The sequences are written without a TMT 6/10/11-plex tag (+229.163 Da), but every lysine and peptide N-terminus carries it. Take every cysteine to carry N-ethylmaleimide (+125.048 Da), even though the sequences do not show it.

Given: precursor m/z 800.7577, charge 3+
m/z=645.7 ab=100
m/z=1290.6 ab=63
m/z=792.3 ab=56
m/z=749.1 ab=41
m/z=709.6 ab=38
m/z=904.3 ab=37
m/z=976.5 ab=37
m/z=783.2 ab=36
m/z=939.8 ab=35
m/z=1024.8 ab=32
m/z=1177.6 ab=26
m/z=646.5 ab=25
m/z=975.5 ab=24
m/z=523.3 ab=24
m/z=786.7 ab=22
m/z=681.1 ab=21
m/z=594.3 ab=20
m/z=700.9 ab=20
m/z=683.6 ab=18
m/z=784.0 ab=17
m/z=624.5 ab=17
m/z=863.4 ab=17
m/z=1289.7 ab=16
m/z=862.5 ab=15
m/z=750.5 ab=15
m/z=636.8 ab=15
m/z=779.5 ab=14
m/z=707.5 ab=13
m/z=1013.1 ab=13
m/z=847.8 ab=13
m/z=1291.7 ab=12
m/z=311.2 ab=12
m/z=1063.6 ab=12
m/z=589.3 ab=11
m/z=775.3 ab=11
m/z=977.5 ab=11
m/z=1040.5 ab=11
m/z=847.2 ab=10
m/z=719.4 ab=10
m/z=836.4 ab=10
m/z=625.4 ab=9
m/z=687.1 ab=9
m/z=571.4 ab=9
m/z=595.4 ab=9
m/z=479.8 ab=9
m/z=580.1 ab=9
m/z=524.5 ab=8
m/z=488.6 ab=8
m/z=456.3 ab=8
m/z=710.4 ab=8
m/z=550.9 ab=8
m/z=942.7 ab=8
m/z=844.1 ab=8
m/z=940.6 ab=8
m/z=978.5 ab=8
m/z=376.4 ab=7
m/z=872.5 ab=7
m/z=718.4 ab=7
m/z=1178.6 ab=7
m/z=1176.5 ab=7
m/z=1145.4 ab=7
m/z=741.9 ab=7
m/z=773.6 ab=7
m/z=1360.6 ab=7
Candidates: {"AFPANAACFLGFEIAM[Oxidation]K": "secure"}
Modifications: oxidation on M16 | Monoisotopic mass: 2399.2423 Da | Precursor error: +3.7 ppm | Matched intensity: 29% | Bond coverage: 10 of 16 | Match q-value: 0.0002
Labelled peaks: 376.4: y1; 523.3: y2; 594.3: y3; 707.5: y4; 836.4: y5; 1040.5: y7; 872.5: b7; 550.9: b8^2; 624.5: b9^2; 1360.6: b10; 681.1: b10^2; 709.6: b11^2; 783.2: b12^2; 847.8: b13^2; 904.3: b14^2; 939.8: b15^2; 1013.1: b16^2; 524.5: y2 13C; 595.4: y3 13C

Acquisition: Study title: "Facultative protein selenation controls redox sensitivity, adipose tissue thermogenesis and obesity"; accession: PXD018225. Sample from Mus musculus. The digesting enzyme was trypsin. Acquisition details: instrument LTQ Orbitrap Velos, fragmentation CID. Fragment masses are of low resolution, good to about 0.5 m/z.